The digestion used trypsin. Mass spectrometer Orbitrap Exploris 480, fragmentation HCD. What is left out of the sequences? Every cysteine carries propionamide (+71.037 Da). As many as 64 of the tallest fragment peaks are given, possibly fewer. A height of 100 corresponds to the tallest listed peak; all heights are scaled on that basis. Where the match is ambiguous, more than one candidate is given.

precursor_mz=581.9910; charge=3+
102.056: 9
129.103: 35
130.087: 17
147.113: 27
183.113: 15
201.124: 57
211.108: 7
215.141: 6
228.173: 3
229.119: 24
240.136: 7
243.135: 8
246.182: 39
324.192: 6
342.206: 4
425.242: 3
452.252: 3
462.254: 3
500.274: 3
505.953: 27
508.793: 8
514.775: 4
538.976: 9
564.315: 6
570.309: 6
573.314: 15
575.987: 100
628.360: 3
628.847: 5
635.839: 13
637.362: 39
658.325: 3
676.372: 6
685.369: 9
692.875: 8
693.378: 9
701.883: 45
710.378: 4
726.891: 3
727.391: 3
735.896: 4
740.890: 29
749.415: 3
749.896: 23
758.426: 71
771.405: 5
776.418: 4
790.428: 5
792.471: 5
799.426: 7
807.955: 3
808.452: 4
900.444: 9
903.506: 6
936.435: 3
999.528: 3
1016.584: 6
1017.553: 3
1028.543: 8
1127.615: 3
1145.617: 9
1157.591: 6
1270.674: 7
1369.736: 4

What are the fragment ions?
a1 (102.056) | y1-H2O (129.103) | y1-NH3 (130.087) | y1 (147.113) | a2 (201.124) | b2-H2O (211.108) | internal LE-CO (215.141) | y2-H2O (228.173) | b2 (229.119) | internal LE (243.135) | y2 (246.182) | b3-H2O (324.192) | b3 (342.206) | y8 2+ (452.252) | y9-NH3 2+ (500.274) | y13 3+ (505.953) | y9 2+ (508.793) | y14 3+ (538.976) | y10-H2O 2+ (564.315) | y10 2+ (573.314) | precursor-H2O 3+ (575.987) | y11-H2O 2+ (628.360) | y11-NH3 2+ (628.847) | y11 2+ (637.362) | b12-H2O 2+ (676.372) | b12 2+ (685.369) | y12-H2O 2+ (692.875) | y12-NH3 2+ (693.378) | y12 2+ (701.883) | b6-H2O (710.378) | b13-H2O 2+ (740.890) | y13-H2O 2+ (749.415) | b13 2+ (749.896) | y13 2+ (758.426) | b14-H2O 2+ (790.428) | b14 2+ (799.426) | y14 2+ (807.955) | y14 2+ 13C (808.452) | y9 (1016.584) | y10-H2O (1127.615) | y10 (1145.617) | b12 (1369.736)

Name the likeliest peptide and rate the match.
{"EVLEKELAERTAEVK": 0.99}